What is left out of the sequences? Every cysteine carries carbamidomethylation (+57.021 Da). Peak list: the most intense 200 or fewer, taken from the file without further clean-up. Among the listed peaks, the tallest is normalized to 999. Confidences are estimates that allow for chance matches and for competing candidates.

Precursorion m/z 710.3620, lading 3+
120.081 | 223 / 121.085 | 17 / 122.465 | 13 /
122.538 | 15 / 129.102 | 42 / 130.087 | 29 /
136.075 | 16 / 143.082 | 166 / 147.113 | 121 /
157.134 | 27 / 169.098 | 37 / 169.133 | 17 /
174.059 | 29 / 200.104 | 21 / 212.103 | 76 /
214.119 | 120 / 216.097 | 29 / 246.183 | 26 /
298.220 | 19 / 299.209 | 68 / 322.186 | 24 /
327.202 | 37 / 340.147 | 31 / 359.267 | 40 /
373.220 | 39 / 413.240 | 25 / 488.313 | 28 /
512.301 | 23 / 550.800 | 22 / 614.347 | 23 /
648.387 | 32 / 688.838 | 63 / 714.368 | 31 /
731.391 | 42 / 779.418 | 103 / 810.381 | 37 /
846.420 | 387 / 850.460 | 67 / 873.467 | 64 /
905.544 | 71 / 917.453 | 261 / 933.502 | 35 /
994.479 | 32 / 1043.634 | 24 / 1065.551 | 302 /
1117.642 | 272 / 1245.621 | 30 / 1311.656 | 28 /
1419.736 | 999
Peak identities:
y1 +K 147.113
y2 +V 246.183
y3 +L 359.267
y4 +E 488.313
y6 +QD 731.391
y7 +D 846.420
y8 +A 917.453
b2 +AA 143.082
b3 +A 214.119
b4 +I 327.202
b7 +LAH 648.387
b8 +M 779.418
b9 +A 850.460
b11 +TN 1065.551
y1-H2O 129.102
y1-NH3 130.087
y6-NH3 714.368
b10-H2O 933.502
a4 299.209
int TN 216.097
int LAH 322.186
F immonium 120.081
F immonium+i 121.085
Best match: AAAILAHMATNFADQDELVK (secure)
Elemental formula: C93H149N25O30S; Mass error: +0.9 ppm; Bond coverage: 14 of 19; Protein: AP-3 complex subunit beta (LOC113493788, A0A7E5VH10); Organism: Trichoplusia ni; Observed mass: 2128.064 Da; Order not fixed by the main ion series: L5-H7, T10-N11, Q15-D16

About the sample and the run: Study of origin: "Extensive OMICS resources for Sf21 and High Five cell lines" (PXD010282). The study covers Spodoptera frugiperda and Trichoplusia ni. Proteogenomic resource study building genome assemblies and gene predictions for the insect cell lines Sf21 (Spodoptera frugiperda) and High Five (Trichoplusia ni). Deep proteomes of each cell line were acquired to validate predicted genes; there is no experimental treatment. Conditions of this sample: strain: High Five; material: cells; extract: tryptic peptides, high pH reversed-phase prefractionated; method: MaxQuant Andromeda peak list, HCD FTMS. Digestion enzyme: trypsin. Peaks come from MaxQuant's processed lists, in which most multiply charged fragments are given as 1+.